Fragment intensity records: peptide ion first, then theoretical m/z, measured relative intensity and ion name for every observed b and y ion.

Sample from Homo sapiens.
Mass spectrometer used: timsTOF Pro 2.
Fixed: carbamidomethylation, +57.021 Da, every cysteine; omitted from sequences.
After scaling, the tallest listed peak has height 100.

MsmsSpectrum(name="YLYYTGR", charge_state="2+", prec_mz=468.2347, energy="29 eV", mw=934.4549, msms={277.155: (10, "b2"), 333.188: (6, "y3"), 440.218: (8, "b3"), 496.251: (23, "y4"), 659.315: (100, "y5"), 772.399: (23, "y6")})

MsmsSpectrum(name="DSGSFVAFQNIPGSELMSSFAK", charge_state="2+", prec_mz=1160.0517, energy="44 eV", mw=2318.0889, msms={452.250: (35, "y4"), 539.282: (80, "y5"), 664.294: (53, "b7"), 670.323: (43, "y6"), 811.362: (62, "b8"), 939.421: (43, "b9"), 1153.556: (100, "y11"), 1166.548: (37, "b11"), 1266.640: (58, "y12")})

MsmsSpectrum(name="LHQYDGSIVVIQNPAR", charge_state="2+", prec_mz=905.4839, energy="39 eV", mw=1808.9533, msms={251.150: (100, "b2"), 343.209: (27, "y3"), 379.209: (38, "b3"), 457.252: (58, "y4"), 542.272: (24, "b4"), 585.310: (66, "y5"), 657.299: (71, "b5"), 698.394: (47, "y6"), 797.463: (25, "y7"), 801.353: (49, "b7"), 896.531: (65, "y8"), 914.437: (68, "b8"), 1009.615: (66, "y9"), 1013.505: (71, "b9"), 1096.647: (27, "y10"), 1112.573: (51, "b10"), 1153.669: (53, "y11"), 1225.658: (32, "b11"), 1268.696: (54, "y12"), 1353.716: (58, "b12"), 1431.759: (29, "y13"), 1559.818: (64, "y14")})

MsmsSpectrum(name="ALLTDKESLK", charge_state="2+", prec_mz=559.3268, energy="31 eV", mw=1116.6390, msms={260.197: (14, "y2"), 347.229: (30, "y3"), 399.260: (70, "b4"), 476.271: (34, "y4"), 604.366: (26, "y5"), 719.393: (11, "y6"), 771.425: (14, "b7"), 820.441: (100, "y7"), 858.457: (44, "b8"), 933.525: (62, "y8"), 971.541: (24, "b9")})

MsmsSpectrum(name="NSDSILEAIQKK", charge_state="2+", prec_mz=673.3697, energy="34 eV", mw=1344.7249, msms={317.109: (69, "b3"), 403.266: (82, "y3"), 404.141: (51, "b4"), 587.388: (82, "y5"), 716.430: (42, "y6"), 829.514: (100, "y7"), 830.389: (82, "b8"), 942.598: (57, "y8"), 943.473: (46, "b9"), 1029.630: (42, "y9"), 1144.657: (37, "y10")})